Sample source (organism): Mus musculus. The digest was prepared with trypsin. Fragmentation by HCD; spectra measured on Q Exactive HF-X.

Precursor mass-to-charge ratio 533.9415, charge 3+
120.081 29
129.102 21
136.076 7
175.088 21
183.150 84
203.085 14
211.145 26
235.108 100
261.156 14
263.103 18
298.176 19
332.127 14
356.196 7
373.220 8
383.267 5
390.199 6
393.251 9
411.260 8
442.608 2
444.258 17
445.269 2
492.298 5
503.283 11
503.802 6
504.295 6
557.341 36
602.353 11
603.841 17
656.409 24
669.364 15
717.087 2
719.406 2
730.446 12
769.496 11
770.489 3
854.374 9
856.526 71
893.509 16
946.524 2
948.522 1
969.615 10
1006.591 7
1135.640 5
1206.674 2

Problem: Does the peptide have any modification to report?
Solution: Negative.

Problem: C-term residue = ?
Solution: Lysine, symbol K.

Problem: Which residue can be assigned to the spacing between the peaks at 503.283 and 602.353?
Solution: The gap amounts to 99.070; the matching residue is valine (V) at residue mass 99.068.

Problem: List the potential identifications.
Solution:
- DFMAELYKVLEGGK 0.99

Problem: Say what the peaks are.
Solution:
- 120.081: F immonium
- 129.102: y(1)-H2O
- 136.076: Y immonium
- 235.108: a(2)
- 261.156: y(3)
- 263.103: b(2)
- 332.127: internal MAE
- 390.199: y(4)
- 503.283: y(5)
- 503.802: y(9)++
- 602.353: y(6)
- 603.841: y(11)++
- 669.364: y(12)++
- 730.446: y(7)
- 893.509: y(8)
- 1006.591: y(9)
- 1135.640: y(10)
- 1206.674: y(11)

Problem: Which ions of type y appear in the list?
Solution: y3, y4, y5, y6, y7, y8, y9, y10, y11 and y12.

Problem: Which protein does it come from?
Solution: ATP-dependent DNA helicase DDX11 (Ddx11, Q6AXC6), residues 25 to 38.